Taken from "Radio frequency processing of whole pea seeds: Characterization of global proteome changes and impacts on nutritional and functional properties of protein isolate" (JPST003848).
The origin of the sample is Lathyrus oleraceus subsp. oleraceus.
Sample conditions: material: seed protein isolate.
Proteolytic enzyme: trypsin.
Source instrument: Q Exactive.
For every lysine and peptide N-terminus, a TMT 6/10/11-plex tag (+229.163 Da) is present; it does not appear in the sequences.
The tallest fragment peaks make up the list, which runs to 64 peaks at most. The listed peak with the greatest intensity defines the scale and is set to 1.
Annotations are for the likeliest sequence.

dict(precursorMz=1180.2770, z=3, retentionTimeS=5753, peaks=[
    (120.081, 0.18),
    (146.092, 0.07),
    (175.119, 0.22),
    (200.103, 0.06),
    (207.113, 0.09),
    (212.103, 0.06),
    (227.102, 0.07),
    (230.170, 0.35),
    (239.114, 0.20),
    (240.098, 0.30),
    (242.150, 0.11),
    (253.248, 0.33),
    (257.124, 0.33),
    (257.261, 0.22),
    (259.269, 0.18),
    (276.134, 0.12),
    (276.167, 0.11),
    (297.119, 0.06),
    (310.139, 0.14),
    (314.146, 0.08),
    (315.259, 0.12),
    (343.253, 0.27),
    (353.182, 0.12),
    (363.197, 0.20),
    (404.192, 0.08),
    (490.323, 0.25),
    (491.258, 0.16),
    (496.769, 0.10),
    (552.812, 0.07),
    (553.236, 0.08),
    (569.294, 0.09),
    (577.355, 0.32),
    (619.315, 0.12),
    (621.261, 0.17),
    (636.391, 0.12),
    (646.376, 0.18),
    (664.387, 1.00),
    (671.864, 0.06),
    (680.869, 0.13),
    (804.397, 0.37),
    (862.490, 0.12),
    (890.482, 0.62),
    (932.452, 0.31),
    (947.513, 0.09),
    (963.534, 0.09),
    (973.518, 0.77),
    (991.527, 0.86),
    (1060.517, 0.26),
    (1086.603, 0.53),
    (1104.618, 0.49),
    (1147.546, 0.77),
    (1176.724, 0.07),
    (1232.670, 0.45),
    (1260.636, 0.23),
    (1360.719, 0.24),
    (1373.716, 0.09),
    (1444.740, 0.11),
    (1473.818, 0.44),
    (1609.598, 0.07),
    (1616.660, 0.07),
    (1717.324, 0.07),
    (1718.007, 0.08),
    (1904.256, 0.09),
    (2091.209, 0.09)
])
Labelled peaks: 175.119 -> y1+ +R; 276.167 -> y2+ +T; 363.197 -> y3+ +S; 491.258 -> y4+ +Q; 619.315 -> y5+ +Q; 804.397 -> y7+ +GQ; 932.452 -> y8+ +Q; 1060.517 -> y9+ +Q; 1147.546 -> y10+ +S; 1260.636 -> y11+ +L; 1373.716 -> y12+ +L; 1444.740 -> y13+ +A; 343.253 -> b1+ +L; 490.323 -> b2+ +F; 577.355 -> b3+ +S; 664.387 -> b4+ +S; 890.482 -> b6+ +PE; 991.527 -> b7+ +T; 1104.618 -> b8+ +L; 1232.670 -> b9+ +Q; 1360.719 -> b10+ +Q; 1473.818 -> b11+ +L; 646.376 -> b4-H2O+; 973.518 -> b7-H2O+; 1086.603 -> b8-H2O+; 315.259 -> a1+; 636.391 -> a4+; 862.490 -> a6+; 963.534 -> a7+; 200.103 -> QA internal; 227.102 -> PE internal; 242.150 -> LQ internal; 257.124 -> QQ internal; 276.134 -> FQ internal; 314.146 -> QQG internal; 404.192 -> FQQ internal; 569.294 -> PETLQ internal; 120.081 -> immonium F; 230.170 -> intact tag
Candidates:
1. LFSSPETLQQLMSFQQALLSQQGQQQSTR (0.99)
Modifications: only the fixed ones; Elemental formula: C150[13C]4H249N42[15N]O50S; Calculated mass: 3537.8089 Da; Precursor error: +0.1 ppm; Share of listed intensity explained: 79%; Bonds covered: 22 of 28; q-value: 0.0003; Source protein: Uncharacterized protein (KIW84_043158, A0A9D4XEX7); Residues: 424-452; Organism: Pisum sativum; Precursor neutral mass: 3537.809 Da; Order taken from the database: P5-E6, M12-Q16, G23-Q24